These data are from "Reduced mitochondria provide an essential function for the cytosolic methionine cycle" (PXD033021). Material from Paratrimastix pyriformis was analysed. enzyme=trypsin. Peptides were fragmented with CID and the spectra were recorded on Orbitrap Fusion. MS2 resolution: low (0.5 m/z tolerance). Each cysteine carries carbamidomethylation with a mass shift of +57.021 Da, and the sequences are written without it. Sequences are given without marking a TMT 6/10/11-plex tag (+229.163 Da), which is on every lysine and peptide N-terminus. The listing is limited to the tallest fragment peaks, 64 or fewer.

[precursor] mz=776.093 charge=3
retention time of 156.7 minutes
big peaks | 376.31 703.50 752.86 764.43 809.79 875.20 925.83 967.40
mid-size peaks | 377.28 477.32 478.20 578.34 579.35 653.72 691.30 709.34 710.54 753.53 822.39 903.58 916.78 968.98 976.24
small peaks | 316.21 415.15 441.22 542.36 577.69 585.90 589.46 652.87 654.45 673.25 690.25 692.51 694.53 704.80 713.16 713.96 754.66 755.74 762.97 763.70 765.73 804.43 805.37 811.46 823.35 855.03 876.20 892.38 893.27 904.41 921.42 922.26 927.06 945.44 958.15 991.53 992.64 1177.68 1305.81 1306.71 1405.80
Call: FESGIEVGEEVVLMTTK [very strong]
Molecular formula: C98[13C]8H174N20[15N]2O33S
Calculated monoisotopic mass: 2325.2543 Da
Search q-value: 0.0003
Measured neutral mass: 2325.257 Da
Peak annotations: 376.31 is y1 | 477.32 is y2 | 578.34 is y3 | 579.35 is y3 13C | 589.46 is b9^2+ | 653.72 is b10^2+ | 691.30 is y4-18 | 703.50 is b11^2+ | 709.34 is y4 | 752.86 is b12^2+ | 804.43 is y5-18 | 805.37 is y5-17 | 809.79 is b13^2+ | 822.39 is y5 | 823.35 is y5 13C | 875.20 is b14^2+ | 892.38 is b6 | 893.27 is b6 13C | 903.58 is y6-18 | 904.41 is y6-18 13C | 916.78 is b15-18^2+ | 921.42 is y6 | 922.26 is y6 13C | 925.83 is b15^2+ | 991.53 is b7 | 992.64 is b7 13C